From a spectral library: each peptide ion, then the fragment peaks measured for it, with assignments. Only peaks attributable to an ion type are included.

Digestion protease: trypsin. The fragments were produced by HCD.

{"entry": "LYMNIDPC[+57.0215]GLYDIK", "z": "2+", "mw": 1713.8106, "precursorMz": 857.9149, "mz": [200.140, 228.134, 246.091, 249.159, 260.196, 277.155, 343.162, 375.226, 538.290, 591.258, 706.289, 868.417, 965.479, 1080.509, 1193.589, 1438.665], "abundance": [165, 383, 319, 886, 183, 512, 101, 116, 111, 100, 265, 94, 999, 336, 178, 100], "assignment": ["internal-NI-CO", "internal-NI", "internal-MN", "a2+", "y2+", "b2+", "internal-NID", "y3+", "y4+", "internal-PC[+57.0215]GLY", "internal-PC[+57.0215]GLYD", "y7+", "y8+", "y9+", "y10+", "y12+"]}
Confidence: 0.99

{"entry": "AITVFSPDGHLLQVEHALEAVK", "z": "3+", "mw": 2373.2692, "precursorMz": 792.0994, "mz": [173.129, 185.129, 187.145, 197.128, 199.181, 201.124, 214.156, 215.140, 227.177, 242.151, 268.166, 286.178, 317.219, 367.237, 385.247, 520.254, 559.347, 630.387, 767.437, 772.432, 772.933, 878.478, 896.483, 913.466, 921.998, 986.509, 995.526, 1045.057, 1095.590, 1123.612, 1236.694, 1349.780], "abundance": [842, 762, 193, 403, 189, 430, 364, 188, 198, 442, 925, 705, 141, 356, 134, 142, 141, 145, 205, 232, 271, 999, 140, 154, 640, 197, 965, 200, 355, 225, 449, 252], "assignment": ["internal-TV-CO", "b2+", "internal-IT-CO", "internal-IT-H2O", "internal-LL-CO", "internal-TV", "internal-LQ-CO", "internal-IT", "internal-LL", "internal-LQ", "b3-H2O+", "b3+", "y3+", "b4-H2O+", "b4+", "internal-PDGHL", "y5+", "y6+", "y7+", "y14++", "y14++ 13C", "y16++", "y8+", "y17-NH3++", "y17++", "y18-H2O++", "y18++", "y19++", "y20++", "y10+", "y11+", "y12+"]}
Confidence: 0.99